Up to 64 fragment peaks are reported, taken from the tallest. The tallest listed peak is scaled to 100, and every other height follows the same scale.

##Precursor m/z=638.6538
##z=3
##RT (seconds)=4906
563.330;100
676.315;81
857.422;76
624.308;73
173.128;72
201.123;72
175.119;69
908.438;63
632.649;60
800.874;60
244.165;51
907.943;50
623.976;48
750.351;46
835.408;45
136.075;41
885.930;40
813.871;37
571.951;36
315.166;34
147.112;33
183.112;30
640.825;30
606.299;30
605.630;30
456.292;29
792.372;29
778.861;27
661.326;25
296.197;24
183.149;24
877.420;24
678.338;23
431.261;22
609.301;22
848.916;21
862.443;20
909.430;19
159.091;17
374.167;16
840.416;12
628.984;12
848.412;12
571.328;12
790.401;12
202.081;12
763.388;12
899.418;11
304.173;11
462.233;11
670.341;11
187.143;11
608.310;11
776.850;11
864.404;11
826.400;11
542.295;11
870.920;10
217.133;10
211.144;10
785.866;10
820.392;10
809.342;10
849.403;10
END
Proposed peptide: VTLTC(cam)VAPLSGVDFQLR with a calcium ion in place of two protons (+37.947 Da); the site is not settled, probability 40% / something unlisted, probability 60%
Neutral mass: 1912.940 Da
Peak annotations: 563.330 is y4+ | 857.422 is y15++ | 173.128 is a2+ | 201.123 is b2+ | 175.119 is y1+ | 908.438 is y16++ 13C | 632.649 is precursor-H2O+++ | 800.874 is y14++ | 907.943 is y16++ | 750.351 is y13++ | 571.951 is y15+++ | 183.112 is b2-H2O+ | 605.630 is y16+++ | 792.372 is y14-NH3++ | 661.326 is y12-H2O++ | 296.197 is b3-H2O+ | 183.149 is PL-CO internal | 848.916 is y15-NH3++ | 848.412 is y15-H2O++ | 899.418 is y16-NH3++ | 670.341 is y12++ | 211.144 is PL internal

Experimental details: The sample was prepared from Homo sapiens. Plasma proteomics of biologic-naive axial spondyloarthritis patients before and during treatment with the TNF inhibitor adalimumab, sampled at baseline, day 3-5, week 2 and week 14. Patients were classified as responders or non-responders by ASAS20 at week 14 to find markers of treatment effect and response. Sample conditions: material: depleted plasma; treatment: adalimumab; clinical group: axial spondyloarthritis, responder. Protein digestion was performed with trypsin. Run on Q Exactive HF.